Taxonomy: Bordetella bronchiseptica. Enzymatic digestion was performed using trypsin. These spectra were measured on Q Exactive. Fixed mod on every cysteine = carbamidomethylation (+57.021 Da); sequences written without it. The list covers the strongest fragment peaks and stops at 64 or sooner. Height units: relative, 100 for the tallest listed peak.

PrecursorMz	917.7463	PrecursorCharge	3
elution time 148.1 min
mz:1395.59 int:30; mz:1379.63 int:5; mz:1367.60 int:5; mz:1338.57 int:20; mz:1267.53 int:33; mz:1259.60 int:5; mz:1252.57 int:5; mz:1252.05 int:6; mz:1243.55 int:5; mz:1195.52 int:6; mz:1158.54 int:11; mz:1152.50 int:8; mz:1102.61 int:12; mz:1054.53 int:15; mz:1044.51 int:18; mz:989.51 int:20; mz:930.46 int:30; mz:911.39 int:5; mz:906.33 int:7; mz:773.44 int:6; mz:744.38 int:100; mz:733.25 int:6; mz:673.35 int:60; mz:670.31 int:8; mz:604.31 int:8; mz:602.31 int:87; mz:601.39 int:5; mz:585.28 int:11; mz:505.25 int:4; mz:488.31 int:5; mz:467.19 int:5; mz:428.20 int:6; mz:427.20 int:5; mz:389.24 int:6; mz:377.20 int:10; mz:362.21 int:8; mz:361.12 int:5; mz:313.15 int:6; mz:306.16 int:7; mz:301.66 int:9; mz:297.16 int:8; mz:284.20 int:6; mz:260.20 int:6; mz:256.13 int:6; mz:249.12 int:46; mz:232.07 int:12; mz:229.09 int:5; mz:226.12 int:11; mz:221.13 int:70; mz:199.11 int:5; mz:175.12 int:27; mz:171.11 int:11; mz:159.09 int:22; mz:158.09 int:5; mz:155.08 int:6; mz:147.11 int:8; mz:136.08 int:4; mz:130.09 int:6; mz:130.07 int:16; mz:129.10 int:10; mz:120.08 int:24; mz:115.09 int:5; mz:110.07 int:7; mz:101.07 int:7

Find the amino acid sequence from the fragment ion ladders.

The neutral mass is 2750.217 Da for the 3+ precursor at m/z 917.7463.

y series, read from the C-terminus, beginning at water plus a proton (19.018):
y1 175.12: +156.10 = R
y2 306.16: +131.04 = M
y3 377.20: +71.04 = A
y4 505.25: +128.05 = Q
y5 602.31: +97.06 = P
y6 673.35: +71.04 = A
y7 744.38: +71.03 = A
y8 930.46: +186.08 = W
y9 1044.51: +114.05 = N
y10 1158.54: +114.03 = N
y11 1259.60: +101.06 = T
Mass difference, last y ion to MH+: 1491.62 = a gap, not read here

b-ion ladder, read starting at the N-terminus, from a single proton (1.007):
b2 249.12: +248.11 = possibly F + T (order not shown)
b3 362.21: +113.09 = L/I
b(n) 1152.50: +790.29 = a gap, not read here
b(n) 1267.53: +115.03 = D
b(n) 1338.57: +71.04 = A
b(n) 1395.59: +57.02 = G

Given the precursor mass, the b ion at 1395.59 and the y ion at 1259.60 break bonds that are 97.04 apart: P

These steps get as far as <248.11>L<790.29>DAGPTNNWAAPQAMR, leaving the gaps open. I and L are not distinguished.

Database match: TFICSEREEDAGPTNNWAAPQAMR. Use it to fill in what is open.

TF accounts for the 248.11 gap (calc. 248.116).
C(+57.02)SEREE accounts for the 790.29 gap (calc. 790.292).
Calculated mass 2750.218 Da; observed 2750.217 Da.

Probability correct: 99%
Fragment annotation: y7 744.38; y5 602.31; a2 221.13; y6 673.35; b2 249.12; b10 1267.53; y8 930.46; b12 1395.59; y1 175.12; imm. F 120.08; imm. W 159.09; b11 1338.57; y9 1044.51; y10 1158.54; internal-PQ 226.12; y5-NH3 585.28; internal-PT-CO 171.11; y3 377.20; y5^2 301.66; b9 1152.50; internal-APQ 297.16; b3 362.21; y12-NH3^2 670.31; y2 306.16; imm. Q 101.07; y22^2 1252.05; y21^2 1195.52; internal-PQAM 428.20; internal-GPT 256.13; internal-GP 155.08; internal-PTN 313.15; internal-PTNN 427.20; y11 1259.60; b16^2 911.39; internal-PT 199.11; a12 1367.60; internal-NN 229.09; y1-NH3 158.09; y22-NH3^2 1243.55; y4 505.25